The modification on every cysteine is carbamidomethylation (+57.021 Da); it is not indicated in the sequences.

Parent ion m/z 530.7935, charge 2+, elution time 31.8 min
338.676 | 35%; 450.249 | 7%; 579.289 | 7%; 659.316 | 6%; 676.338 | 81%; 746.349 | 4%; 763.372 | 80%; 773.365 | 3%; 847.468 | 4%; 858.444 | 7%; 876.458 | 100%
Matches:
- AILSPEQFR	99%
Modified residues: none | Intensity explained: 98% | Bond coverage: 5 of 8
Labelled peaks: {"338.676": "y5++", "450.249": "y3", "579.289": "y4", "659.316": "y5-NH3", "676.338": "y5", "746.349": "y6-NH3", "763.372": "y6", "858.444": "y7-H2O", "876.458": "y7"}

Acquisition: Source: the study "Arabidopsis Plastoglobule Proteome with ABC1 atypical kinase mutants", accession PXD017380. Sample origin: Arabidopsis thaliana. Recorded for this sample: strain: Col-0; time: 2.5 weeks growth; medium: soil, 16 hour photoperiod. The sample was digested using trypsin. What were the spectra measured on? Q Exactive.